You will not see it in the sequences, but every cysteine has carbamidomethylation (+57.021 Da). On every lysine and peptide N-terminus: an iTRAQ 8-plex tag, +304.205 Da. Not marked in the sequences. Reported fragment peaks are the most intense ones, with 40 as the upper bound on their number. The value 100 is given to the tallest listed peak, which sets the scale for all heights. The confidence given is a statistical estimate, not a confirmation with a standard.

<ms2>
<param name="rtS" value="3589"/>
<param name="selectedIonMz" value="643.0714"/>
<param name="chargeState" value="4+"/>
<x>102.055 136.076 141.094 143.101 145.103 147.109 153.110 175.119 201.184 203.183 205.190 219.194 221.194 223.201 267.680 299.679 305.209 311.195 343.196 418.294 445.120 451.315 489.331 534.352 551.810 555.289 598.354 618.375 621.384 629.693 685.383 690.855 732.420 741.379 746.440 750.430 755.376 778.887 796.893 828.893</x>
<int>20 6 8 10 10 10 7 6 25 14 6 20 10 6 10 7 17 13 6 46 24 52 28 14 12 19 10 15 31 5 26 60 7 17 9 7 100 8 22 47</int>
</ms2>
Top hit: LAEQAERYDEM(ox)VESM(ox)K
Probability correct: 99%
Formula: C94[13C]14H177N27[15N]2O38S2 | Calculated mass: 2568.2661 Da | Intensity explained: 70% | Cleavages seen: 11 of 15 | Order not fixed by the main ion series: A5-R7, Y8-D9, V12-E13
Ion assignments: 755.376 [b_10^2], 690.855 [b_9^2], 451.315 [y_1], 828.893 [b_11^2], 418.294 [b_1], 621.384 [y_3-CH4SO], 489.331 [b_2], 685.383 [y_3], 102.055 [imm. E], 305.209 [intact tag], 618.375 [b_3], 534.352 [y_2-CH4SO], 311.195 [y_3-CH4SO^2], 551.810 [b_7^2], 267.680 [y_2-CH4SO^2], 598.354 [y_2], 746.440 [b_4], 750.430 [y_4-CH4SO], 299.679 [y_2^2], 136.076 [imm. Y], 343.196 [y_3^2]

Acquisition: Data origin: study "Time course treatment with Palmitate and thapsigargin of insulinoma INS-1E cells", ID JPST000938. The sample originates from Rattus rattus. The protease used was trypsin. Fragment spectra were generated by HCD and measured on LTQ Orbitrap Velos.